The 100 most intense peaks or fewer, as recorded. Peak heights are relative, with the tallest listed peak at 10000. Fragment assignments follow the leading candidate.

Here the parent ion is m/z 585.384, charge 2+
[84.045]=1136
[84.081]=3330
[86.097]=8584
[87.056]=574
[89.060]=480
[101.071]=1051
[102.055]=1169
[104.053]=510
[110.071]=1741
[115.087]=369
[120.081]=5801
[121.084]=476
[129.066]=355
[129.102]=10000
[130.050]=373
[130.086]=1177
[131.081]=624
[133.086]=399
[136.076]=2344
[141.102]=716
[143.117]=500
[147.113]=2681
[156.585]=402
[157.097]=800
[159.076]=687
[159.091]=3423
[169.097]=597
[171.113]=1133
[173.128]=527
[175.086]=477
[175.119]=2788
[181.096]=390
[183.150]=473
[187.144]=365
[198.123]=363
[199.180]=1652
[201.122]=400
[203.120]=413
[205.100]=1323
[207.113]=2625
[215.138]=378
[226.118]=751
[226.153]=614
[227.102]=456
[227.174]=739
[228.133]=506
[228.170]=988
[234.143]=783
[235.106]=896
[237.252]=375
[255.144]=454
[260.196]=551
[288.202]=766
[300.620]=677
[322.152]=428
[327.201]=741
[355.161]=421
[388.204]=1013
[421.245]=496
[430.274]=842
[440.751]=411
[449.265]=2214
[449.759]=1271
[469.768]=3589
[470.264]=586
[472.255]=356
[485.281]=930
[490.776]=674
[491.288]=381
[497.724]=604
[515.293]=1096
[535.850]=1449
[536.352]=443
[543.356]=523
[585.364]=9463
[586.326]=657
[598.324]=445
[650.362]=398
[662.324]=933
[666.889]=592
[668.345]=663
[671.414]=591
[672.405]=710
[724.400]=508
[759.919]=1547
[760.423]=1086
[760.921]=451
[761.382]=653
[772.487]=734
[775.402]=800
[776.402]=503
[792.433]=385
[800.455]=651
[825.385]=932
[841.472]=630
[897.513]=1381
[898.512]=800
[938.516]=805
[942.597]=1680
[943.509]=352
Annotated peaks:
129.102 → y1-H2O+
86.097 → imm L/I
84.081 → imm K-NH3
147.113 → y1+
942.597 → y10+
535.850 → y11++
130.086 → y1-NH3+
228.170 → b2+
234.143 → y2+
772.487 → y8+
536.352 → y11++ isotope
Rank 1: VKGLGGLIVVSK (confidence 0.90)
Mods: none
Elemental formula: C54H100N14O14
Calculated monoisotopic mass: 1168.7543 Da
Backbone bonds with an ion: 5 of 11
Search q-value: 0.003
From protein: Isoaspartyl peptidase/L-asparaginase (ASRGL1, Q7L266)
Protein's organism: Homo sapiens
Precursor neutral mass: 1168.753 Da

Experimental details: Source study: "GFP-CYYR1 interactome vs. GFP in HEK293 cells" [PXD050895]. Organism of origin: Homo sapiens. Experimental condition: strain: HEK293; material: cell lysate; extract: GFP-Trap affinity pull-down. Digestion: trypsin. Which instrument and fragmentation? Q Exactive HF-X and HCD.